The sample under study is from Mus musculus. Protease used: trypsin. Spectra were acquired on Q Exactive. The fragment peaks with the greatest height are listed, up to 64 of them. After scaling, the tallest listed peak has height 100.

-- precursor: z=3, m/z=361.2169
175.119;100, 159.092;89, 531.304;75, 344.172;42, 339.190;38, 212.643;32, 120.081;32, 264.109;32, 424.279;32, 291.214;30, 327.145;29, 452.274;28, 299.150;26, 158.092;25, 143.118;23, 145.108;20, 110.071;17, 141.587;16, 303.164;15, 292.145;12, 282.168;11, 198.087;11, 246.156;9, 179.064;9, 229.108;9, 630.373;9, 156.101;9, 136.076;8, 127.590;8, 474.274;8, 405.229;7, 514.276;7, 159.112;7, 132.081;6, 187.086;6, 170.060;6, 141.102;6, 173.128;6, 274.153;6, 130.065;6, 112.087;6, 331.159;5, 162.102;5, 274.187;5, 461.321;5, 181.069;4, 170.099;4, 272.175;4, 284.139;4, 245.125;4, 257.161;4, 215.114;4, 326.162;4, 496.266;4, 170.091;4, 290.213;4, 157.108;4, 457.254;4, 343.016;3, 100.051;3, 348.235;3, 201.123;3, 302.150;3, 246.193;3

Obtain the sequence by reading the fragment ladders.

Precursor neutral mass is 1080.629 Da (m/z 361.2169, charge state 3+).

y ladder, read from the C-terminal end, beginning with water plus a proton (19.018):
y1 175.119: +156.101 = R
y? 531.304: +356.185 = a gap (residues unknown)
y? 630.373: +99.069 = V
Last y ion to whole peptide (MH+): 451.26 = a gap (residues unknown)

The b ions, taken from the N-terminus, build up from a proton (1.007):
b1 282.168: +281.161 = H with the terminal +144.10
b2 339.190: +57.022 = G
b3 452.274: +113.084 = L/I

From these steps alone: (+144.10)-HGLV[gap 356.185]R. L = Leu or Ile.

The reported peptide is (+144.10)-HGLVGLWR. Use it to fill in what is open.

GLW weighs 356.185, for the gap of 356.185.
Peptide mass: 1080.631 Da (calculated).

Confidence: 0.99
Marked peaks:
- 175.119: y1
- 159.092: Imm-W
- 531.304: y4
- 344.172: y2-NH3
- 339.190: b2
- 424.279: a3
- 452.274: b3
- 158.092: y1-NH3
- 145.108: intact tag
- 110.071: Imm-H
- 141.587: b1++
- 282.168: b1
- 630.373: y5
- 514.276: y4-NH3
- 112.087: Imm-R-NH3
- 170.099: b2++
- 157.108: y1-H2O
- 457.254: y3-NH3